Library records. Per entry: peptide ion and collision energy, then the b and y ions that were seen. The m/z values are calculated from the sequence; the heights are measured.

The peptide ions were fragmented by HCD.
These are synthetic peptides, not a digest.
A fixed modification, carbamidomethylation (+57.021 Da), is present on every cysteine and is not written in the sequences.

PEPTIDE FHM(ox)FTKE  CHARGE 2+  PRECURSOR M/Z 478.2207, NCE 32
285.135|100 "b2", 404.687|41 "y6^2+", 148.060|35 "y1",
276.155|30 "y2", 432.170|24 "b3", 671.307|22 "y5",
377.203|15 "y3", 524.271|13 "y4", 579.238|7 "b4",
680.286|5 "b5"

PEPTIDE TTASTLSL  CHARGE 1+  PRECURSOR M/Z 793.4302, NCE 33
219.134|100 "y2", 203.103|88 "b2", 361.172|79 "b4",
274.140|76 "b3", 462.219|42 "b5", 575.304|36 "b6",
332.218|33 "y3", 662.336|33 "b7"

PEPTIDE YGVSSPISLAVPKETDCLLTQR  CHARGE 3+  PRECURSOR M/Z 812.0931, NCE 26
1058.059|100 "y19^2+", 971.027|86 "y17^2+", 1014.543|40 "y18^2+",
221.092|34 "b2", 1360.689|30 "y11", 1136.104|23 "y21^2+",
680.848|21 "y11^2+", 320.160|15 "b3", 865.959|14 "y15^2+",
1107.594|13 "y20^2+", 790.424|9 "y6", 407.193|6 "b4",
494.225|6 "b5", 730.382|6 "y12^2+", 765.901|6 "y13^2+",
822.443|6 "y14^2+", 922.501|4 "y16^2+", 1006.499|3 "y8",
1135.541|3 "y9", 1459.757|3 "y12", 404.225|2 "y3",
517.309|2 "y4", 905.451|2 "y7", 1074.583|2 "b11",
1530.794|2 "y13", 175.119|1 "y1", 975.515|1 "b10"

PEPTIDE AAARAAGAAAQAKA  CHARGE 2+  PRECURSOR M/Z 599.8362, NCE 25
981.522|100 "b12", 910.485|54 "b11", 455.746|41 "b11^2+",
218.150|37 "y2", 555.312|36 "b13^2+", 491.265|35 "b12^2+",
782.427|26 "b10", 289.187|25 "y3", 711.390|24 "b9",
564.318|21 "y13^2+", 391.717|17 "b10^2+", 640.353|10 "b8",
356.198|9 "b9^2+", 417.246|7 "y4", 488.283|7 "y5",
512.294|7 "b6", 559.320|5 "y6", 370.220|4 "b4",
214.119|2 "b3"

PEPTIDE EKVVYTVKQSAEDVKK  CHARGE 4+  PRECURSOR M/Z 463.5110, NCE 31
187.642|100 "y3^2+", 489.303|85 "y4", 275.208|75 "y2",
618.346|67 "y5", 698.378|64 "y12^2+", 516.788|62 "y9^2+",
374.276|57 "y3", 616.846|54 "y11^2+", 147.113|48 "y1",
617.346|41 "b11^2+", 357.213|36 "b3", 566.322|32 "y10^2+",
619.345|28 "b5", 689.383|26 "y6", 245.155|25 "y4^2+",
456.282|23 "b4", 776.415|20 "y7", 258.145|19 "b2",
904.473|17 "y8", 345.195|13 "y6^2+", 465.921|13 "y12^3+",
309.676|12 "y5^2+", 747.912|12 "y13^2+", 344.861|10 "y9^3+",
581.827|9 "b10^2+", 411.566|7 "y11^3+", 452.740|7 "y8^2+",
1032.568|7 "y9", 377.884|6 "y10^3+", 388.711|6 "y7^2+",
411.899|6 "b11^3+", 568.977|6 "b15^3+", 720.393|6 "b6",
819.461|6 "b7", 310.176|4 "b5^2+", 498.944|4 "y13^3+",
531.966|4 "y14^3+", 474.282|3 "b8^2+", 538.311|3 "b9^2+",
574.665|3 "y15^3+"